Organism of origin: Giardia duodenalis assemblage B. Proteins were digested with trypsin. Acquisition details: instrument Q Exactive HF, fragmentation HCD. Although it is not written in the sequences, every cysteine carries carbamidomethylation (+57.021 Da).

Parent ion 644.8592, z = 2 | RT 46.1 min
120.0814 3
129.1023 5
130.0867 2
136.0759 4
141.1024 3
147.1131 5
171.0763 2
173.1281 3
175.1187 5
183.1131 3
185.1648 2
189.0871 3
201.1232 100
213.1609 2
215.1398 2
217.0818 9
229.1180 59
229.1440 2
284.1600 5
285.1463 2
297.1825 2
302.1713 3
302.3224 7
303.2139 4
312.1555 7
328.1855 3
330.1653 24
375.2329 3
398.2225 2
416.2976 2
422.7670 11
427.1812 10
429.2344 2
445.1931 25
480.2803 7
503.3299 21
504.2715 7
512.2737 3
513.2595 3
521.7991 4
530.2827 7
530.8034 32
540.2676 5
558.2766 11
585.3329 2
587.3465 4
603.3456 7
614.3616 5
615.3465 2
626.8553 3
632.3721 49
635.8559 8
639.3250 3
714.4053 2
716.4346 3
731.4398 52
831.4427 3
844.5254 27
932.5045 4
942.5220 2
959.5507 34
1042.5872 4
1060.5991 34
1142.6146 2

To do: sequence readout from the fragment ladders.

Precursor m/z = 644.8592, charge = 2+, neutral mass = 1287.704 Da.

y series read C-terminus first; origin at water plus a proton (19.018):
y1 147.1131: +128.0953 = K
y2 303.2139: +156.1008 = R
y3 416.2976: +113.0837 = L/I
y4 503.3299: +87.0323 = S
y5 632.3721: +129.0422 = E
y6 731.4398: +99.0677 = V
y7 844.5254: +113.0856 = L/I
y8 959.5507: +115.0253 = D
y9 1060.5991: +101.0484 = T
From the last y ion to the whole peptide (MH+): 228.11 = a gap that may be D + L/I, or E + V, or M + P (this step gives no order)

b ladder (N-terminus first), start = proton (1.007):
b2 229.1180: +228.1107 = a gap that may be D + L/I, or E + V, or M + P (this step gives no order)
b3 330.1653: +101.0473 = T
b4 445.1931: +115.0278 = D
b5 558.2766: +113.0835 = L/I
b? 1142.6146: +584.3380 = unidentified residues
Beyond the last b ion, up to the whole peptide (MH+, less water): 128.09 = K

What the steps support is <gap 228.1107>TDLVESLRK; they leave the rest open. Any L could be I.

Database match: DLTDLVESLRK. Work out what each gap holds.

The gap of 228.1107 is DL, calculated 228.111.
Total: 1287.703 Da calculated, 1287.704 Da from the precursor.

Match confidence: 0.99
What each peak is:
mz,ion
201.1232,a2
229.1180,b2
731.4398,y6
632.3721,y5
959.5507,y8
1060.5991,y9
530.8034,y9^2+
844.5254,y7
445.1931,b4
330.1653,b3
503.3299,y4
558.2766,b5
422.7670,y7^2+
427.1812,b4-H2O
217.0818,internal TD
635.8559,parent-H2O^2+
480.2803,y8^2+
530.2827,a5
312.1555,b3-H2O
614.3616,y5-H2O
540.2676,b5-H2O
129.1023,y1-H2O
147.1131,y1
521.7991,y9-H2O^2+
587.3465,y10^2+
303.2139,y2
1042.5872,y9-H2O
189.0871,internal TD-CO
328.1855,internal DLV
302.1713,a3
130.0867,y1-NH3
185.1648,internal LV-CO
416.2976,y3
1142.6146,b10
615.3465,y5-NH3
429.2344,internal TDLV
942.5220,y8-NH3
213.1609,internal LV
215.1398,internal LT